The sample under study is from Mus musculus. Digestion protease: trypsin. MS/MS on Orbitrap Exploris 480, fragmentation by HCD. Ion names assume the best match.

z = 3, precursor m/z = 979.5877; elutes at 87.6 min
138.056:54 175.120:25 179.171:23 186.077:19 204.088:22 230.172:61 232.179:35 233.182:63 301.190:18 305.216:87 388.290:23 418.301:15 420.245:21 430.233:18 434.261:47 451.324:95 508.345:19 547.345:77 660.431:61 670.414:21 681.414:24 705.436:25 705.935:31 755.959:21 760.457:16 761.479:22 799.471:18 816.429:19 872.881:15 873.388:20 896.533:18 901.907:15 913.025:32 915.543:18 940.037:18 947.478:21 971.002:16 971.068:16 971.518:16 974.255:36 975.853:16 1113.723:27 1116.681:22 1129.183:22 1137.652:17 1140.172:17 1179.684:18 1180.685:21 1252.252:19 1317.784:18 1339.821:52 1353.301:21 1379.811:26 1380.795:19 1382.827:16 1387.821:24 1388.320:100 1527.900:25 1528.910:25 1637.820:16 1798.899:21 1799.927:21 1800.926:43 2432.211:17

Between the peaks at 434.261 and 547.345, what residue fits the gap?
The step is 113.084; leucine or isoleucine (L/I) has residue mass 113.084 and matches it.

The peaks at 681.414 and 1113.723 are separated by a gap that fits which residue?
A gap of 432.309 fits lysine (K) with a TMTpro tag, residue mass 432.302.

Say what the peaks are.
| m/z | ion |
|---|---|
| 305.216 | whole tag |
| 434.261 | b1 |
| 451.324 | y1 |
| 547.345 | b2 |
| 660.431 | b3 |
| 670.414 | y6²⁺ |
| 681.414 | y3 |
| 705.436 | b7²⁺ |
| 705.935 | b7²⁺ M+1 |
| 755.959 | b8²⁺ |
| 760.457 | int(PEK[+304.2071]T) |
| 761.479 | b4 |
| 799.471 | b9²⁺ |
| 1113.723 | y4 |
| 1252.252 | y14²⁺ |
| 1339.821 | y6 |
| 1527.900 | y8 |
| 1528.910 | y8 M+1 |

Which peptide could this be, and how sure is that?
[+304.2071]-ELITTK[+304.2071]DTSPEK[+304.2071]TEK[+304.2071], 99%

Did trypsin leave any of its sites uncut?
Uncut after K6 and K12; total 2.